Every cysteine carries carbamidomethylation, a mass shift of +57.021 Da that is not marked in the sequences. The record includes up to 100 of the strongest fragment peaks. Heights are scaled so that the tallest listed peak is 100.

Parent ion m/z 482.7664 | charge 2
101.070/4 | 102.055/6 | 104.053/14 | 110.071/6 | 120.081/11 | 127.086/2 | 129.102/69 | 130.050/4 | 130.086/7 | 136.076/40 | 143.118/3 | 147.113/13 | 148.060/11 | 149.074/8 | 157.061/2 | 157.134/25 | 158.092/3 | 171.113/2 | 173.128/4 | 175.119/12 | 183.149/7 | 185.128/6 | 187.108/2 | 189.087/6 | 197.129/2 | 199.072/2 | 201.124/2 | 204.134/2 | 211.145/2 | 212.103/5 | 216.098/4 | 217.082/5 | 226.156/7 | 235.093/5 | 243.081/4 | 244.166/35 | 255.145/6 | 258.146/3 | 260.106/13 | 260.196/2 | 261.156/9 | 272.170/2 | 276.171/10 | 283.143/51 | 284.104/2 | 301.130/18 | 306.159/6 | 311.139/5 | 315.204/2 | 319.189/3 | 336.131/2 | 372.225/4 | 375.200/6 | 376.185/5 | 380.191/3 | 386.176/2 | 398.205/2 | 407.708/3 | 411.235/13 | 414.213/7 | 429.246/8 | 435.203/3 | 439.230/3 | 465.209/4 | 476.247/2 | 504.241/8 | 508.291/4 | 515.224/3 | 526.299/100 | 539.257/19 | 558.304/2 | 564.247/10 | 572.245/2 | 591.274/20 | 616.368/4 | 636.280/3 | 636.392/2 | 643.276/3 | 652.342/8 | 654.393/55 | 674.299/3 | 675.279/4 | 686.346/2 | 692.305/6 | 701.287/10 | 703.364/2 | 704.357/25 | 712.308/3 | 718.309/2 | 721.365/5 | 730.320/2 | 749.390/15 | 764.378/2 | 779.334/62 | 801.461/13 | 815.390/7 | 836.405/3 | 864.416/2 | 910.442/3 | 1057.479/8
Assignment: YFKPGGAPK (0.99)
Chemical formula: C47H69N11O11 | Calculated monoisotopic mass: 963.5178 Da | Error: +0.5 ppm | Intensity explained: 47% | Residues the ladder does not order: none
Fragment assignments: y1 (147.113), y2 (244.166), y3 (315.204), y4 (372.225), y5 (429.246), y6 (526.299), y7 (654.393), y8 (801.461), b2 (311.139), b3 (439.230), b7 (721.365), y1-H2O (129.102), y1-NH3 (130.086), y2-H2O (226.156), y7-NH3(2+) (319.189), a2 (283.143), a3 (411.235), int(PGG) (212.103), int(PGGAP) (380.191), immonium F (120.081), immonium Y (136.076)
Another precursor seems to contribute: MQLSGADGGK (2+, m/z 482.23): y2 (204.134), b2 (260.106), y3 (261.156), y4 (376.185), y6 (504.241), y7 (591.274), y8 (704.357)

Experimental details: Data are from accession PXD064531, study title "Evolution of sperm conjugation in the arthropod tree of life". Recorded for this sample: organism: Cuerna striata; material: spermatostyles (pooled from several males); extract: SDS-PAGE gel slice, in-gel tryptic digest; fraction: gel slice 2. For digestion, trypsin was used. Instrument: Orbitrap Fusion Lumos.